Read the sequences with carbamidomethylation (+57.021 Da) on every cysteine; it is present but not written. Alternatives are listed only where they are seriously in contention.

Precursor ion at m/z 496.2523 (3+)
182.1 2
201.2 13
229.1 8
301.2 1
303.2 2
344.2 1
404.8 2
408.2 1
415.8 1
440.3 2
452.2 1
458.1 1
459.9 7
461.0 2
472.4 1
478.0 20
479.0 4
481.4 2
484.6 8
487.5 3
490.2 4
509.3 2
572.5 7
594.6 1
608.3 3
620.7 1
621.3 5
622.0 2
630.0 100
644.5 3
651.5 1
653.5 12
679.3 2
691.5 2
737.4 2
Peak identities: no ion series assigned
Top hit: none found
Measured neutral mass: 1485.735 Da

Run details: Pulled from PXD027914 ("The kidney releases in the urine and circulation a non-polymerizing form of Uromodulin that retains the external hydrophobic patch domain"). Species sampled: Homo sapiens. The sample: method: Orbitrap Fusion Lumos, chymotrypsin digest, CID. Digested with chymotrypsin. Fragmentation used: CID. MS2 resolution: low (0.5 m/z tolerance).